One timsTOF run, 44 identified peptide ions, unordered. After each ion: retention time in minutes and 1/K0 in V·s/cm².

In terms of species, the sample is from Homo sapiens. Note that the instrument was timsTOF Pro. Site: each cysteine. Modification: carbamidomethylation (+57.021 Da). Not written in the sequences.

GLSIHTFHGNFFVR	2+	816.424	56.2	1.104
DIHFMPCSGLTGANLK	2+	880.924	63.2	1.112
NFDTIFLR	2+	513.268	67.8	0.846
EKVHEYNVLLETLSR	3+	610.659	58.0	0.848
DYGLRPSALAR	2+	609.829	40.8	0.936
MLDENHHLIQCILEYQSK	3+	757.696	64.8	0.935
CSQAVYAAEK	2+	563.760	19.3	0.882
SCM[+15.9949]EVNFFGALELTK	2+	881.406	85.1	1.080
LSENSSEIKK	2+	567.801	14.5	0.894
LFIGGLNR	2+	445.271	48.1	0.812
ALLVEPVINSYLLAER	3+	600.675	92.6	0.898
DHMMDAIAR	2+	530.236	32.9	0.860
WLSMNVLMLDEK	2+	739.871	87.1	1.012
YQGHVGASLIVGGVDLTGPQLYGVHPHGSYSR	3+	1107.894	65.9	1.199
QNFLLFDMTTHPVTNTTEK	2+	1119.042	73.3	1.266
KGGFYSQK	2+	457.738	0.5	0.800
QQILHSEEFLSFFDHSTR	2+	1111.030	74.4	1.241
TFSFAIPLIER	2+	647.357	89.8	0.937
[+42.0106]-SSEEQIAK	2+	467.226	12.5	0.813
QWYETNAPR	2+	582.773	33.8	0.936
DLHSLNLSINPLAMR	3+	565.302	79.9	0.860
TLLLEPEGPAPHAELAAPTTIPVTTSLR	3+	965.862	81.2	1.070
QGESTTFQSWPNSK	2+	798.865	42.2	1.033
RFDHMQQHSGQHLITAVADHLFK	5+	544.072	53.5	0.855
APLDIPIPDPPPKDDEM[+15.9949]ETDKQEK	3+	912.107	54.9	0.979
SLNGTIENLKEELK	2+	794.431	59.5	1.126
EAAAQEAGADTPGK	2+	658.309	19.0	0.937
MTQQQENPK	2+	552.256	0.2	0.882
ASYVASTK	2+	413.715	7.9	0.764
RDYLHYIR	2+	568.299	33.2	0.919
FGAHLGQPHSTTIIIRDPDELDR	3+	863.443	51.2	1.017
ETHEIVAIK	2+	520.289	28.4	0.882
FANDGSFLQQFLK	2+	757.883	86.7	1.017
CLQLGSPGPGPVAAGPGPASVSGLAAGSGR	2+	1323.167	68.7	1.353
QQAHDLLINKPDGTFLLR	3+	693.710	60.4	0.936
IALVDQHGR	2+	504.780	23.7	0.846
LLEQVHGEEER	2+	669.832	27.1	0.985
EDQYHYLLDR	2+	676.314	43.9	0.983
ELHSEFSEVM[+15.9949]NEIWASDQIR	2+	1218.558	75.7	1.280
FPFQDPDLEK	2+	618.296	58.6	0.946
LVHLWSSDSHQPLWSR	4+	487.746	56.3	0.830
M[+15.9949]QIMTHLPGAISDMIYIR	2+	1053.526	81.6	1.241
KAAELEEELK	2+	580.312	27.9	0.928
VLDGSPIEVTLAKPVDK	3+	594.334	59.8	0.919